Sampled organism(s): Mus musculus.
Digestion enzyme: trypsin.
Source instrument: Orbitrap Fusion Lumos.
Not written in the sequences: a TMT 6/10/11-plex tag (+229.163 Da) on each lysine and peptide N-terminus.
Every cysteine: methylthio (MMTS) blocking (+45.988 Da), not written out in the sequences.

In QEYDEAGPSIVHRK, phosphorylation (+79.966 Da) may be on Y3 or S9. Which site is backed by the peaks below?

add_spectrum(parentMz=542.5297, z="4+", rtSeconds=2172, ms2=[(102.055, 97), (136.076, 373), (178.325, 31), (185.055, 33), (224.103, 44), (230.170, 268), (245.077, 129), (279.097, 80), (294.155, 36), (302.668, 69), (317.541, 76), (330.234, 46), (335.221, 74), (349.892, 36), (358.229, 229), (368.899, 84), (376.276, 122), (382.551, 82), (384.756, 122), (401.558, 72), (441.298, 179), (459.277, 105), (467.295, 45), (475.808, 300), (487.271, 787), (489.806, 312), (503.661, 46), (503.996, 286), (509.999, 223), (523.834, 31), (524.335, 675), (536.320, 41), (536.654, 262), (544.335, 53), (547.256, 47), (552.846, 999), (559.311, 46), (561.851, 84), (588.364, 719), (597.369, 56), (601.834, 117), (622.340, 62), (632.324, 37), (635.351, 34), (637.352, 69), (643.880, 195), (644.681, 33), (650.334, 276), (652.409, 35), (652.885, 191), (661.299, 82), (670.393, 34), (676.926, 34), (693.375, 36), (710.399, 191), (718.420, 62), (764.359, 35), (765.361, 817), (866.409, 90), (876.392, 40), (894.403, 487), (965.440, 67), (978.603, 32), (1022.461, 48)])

Putting the modification on S9 matches b3 at 650.334, b4 at 765.361 and b5 at 894.403; putting it on Y3 does not. So it is S9: QEYDEAGPS[+79.9663]IVHRK.

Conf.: 99%
Fragment annotation: 376.276 [y1] | 335.221 [y3++] | 384.756 [y4++] | 441.298 [y5++] | 382.551 [y7+++] | 601.834 [y8++] | 401.558 [y8+++] | 637.352 [y9++] | 358.229 [b1] | 487.271 [b2] | 650.334 [b3] | 765.361 [b4] | 894.403 [b5] | 965.440 [b6] | 1022.461 [b7] | 652.409 [y3-NH3] | 475.808 [y6-H3PO4++] | 524.335 [y7-H3PO4++] | 552.846 [y8-H3PO4++] | 588.364 [y9-H3PO4++] | 652.885 [y10-H3PO4++] | 710.399 [y11-H3PO4++] | 632.324 [b3-H2O] | 876.392 [b5-H2O] | 330.234 [a1] | 459.277 [a2] | 622.340 [a3] | 866.409 [a5] | 245.077 [int. DE] | 279.097 [int. YD] | 102.055 [E immonium] | 136.076 [Y immonium] | 230.170 [whole tag]